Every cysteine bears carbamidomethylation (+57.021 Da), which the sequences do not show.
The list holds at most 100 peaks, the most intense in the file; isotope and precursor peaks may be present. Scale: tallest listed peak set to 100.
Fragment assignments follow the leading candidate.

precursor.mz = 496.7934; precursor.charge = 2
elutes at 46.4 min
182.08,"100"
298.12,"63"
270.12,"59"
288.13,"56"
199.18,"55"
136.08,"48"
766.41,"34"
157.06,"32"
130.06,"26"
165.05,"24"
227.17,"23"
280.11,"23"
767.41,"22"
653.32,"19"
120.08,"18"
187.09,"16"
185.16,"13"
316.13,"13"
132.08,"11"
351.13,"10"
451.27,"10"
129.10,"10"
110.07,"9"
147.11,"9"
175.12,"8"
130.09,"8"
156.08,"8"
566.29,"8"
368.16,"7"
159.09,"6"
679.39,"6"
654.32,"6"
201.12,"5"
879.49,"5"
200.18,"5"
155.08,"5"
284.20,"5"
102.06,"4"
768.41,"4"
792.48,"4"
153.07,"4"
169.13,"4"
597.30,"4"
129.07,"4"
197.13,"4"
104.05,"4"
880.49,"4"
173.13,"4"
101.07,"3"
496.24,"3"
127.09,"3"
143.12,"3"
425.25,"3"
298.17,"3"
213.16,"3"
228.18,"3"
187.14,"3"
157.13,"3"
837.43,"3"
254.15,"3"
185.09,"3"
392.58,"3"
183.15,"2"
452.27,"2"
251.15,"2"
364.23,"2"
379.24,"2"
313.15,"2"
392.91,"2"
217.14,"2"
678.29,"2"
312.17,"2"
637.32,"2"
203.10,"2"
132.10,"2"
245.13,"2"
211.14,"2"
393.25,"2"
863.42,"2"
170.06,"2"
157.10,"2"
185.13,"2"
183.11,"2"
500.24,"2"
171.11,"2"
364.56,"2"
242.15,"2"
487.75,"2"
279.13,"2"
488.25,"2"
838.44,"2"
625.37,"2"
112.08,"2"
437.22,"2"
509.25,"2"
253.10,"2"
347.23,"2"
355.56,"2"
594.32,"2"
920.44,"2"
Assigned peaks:
175.12,y1 +R
451.27,y3 +YL
566.29,y4 +D
653.32,y5 +S
766.41,y6 +L
879.49,y7 +L
227.17,b2 +LL
199.18,a2
136.08,immonium Y
200.18,a2 isotope
228.18,b2 isotope
452.27,y3 isotope
654.32,y5 isotope
767.41,y6 isotope
768.41,y6 2nd isotope
880.49,y7 isotope
Proposed peptide: LLLSDYLR
P(correct): 0.99
Modified residues: none
Molecular formula: C46H77N11O13
Share of listed intensity explained: 27%
Bond coverage: 6 of 7
Observed mass: 991.572 Da
Stretches of unproven order: Y6-L7

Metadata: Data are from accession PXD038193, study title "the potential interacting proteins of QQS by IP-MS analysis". The sample is from Arabidopsis thaliana. The sample: material: anthers; time: flower stage 12-15; genotype: QQS overexpression (35S:QQS-Flag); extract: anti-FLAG immunoprecipitation. The proteins were cleaved with trypsin. Recorded with HCD fragmentation (instrument: LTQ).